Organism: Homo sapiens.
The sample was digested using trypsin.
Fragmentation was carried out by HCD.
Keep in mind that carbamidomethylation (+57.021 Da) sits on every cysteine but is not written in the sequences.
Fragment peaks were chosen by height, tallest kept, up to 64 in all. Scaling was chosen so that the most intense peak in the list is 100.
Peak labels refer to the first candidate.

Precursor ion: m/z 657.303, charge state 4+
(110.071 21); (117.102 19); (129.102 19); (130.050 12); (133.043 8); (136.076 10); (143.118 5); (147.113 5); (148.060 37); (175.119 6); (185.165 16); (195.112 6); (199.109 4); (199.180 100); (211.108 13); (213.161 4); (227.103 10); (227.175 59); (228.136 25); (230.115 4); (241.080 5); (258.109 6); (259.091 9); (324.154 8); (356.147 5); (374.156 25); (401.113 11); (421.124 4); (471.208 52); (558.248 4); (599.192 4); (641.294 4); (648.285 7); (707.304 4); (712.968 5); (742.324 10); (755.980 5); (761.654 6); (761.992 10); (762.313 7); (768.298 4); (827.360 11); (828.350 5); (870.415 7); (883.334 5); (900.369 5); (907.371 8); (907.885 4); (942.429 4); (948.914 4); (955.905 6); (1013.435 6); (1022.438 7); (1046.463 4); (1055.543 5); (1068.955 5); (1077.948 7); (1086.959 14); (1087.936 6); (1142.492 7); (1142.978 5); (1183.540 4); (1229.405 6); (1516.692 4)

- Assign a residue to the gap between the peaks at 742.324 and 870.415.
  The gap is 128.091, which matches lysine (K), residue mass 128.095.

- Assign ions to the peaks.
  y1 +E = 148.060 | y3 +PE = 374.156 | y4 +P = 471.208 | y5 +S = 558.248 | y7 +PS = 742.324 | y8 +K = 870.415 | y10 +GK = 1055.543 | y15²⁺ = 827.360 | y17²⁺ +MV = 942.429 | y18²⁺ +C = 1022.438 | y19²⁺ +E = 1086.959 | b2 +LL = 227.175 | y1-H2O = 130.050 | y2-H2O = 259.091 | y3-H2O = 356.147 | y18-H2O²⁺ = 1013.435 | y19-H2O²⁺ = 1077.948 | y20-NH3²⁺ = 1142.492 | a2 = 199.180 | int(LV-CO) = 185.165 | int(PP) = 195.112 | int(PE-CO) = 199.109 | int(LV) = 213.161 | int(PE) = 227.103 | int(VQ) = 228.136 | int(QE-CO) = 230.115 | int(QE) = 258.109 | int(PPE) = 324.154 | int(ECM) = 421.124 | imm H = 110.071 | imm C(cam) = 133.043

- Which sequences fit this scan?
  * LLVQECMVHDCADGKKPSSPPEE (very high)

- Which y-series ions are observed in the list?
  y1, y3, y4, y5, y7, y8, y10, y15, y17, y18 and y19.

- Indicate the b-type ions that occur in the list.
  b2.

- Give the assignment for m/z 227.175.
  At m/z 227.175 the ion is b2, which denotes the first 2 residues (LL), charge 1+.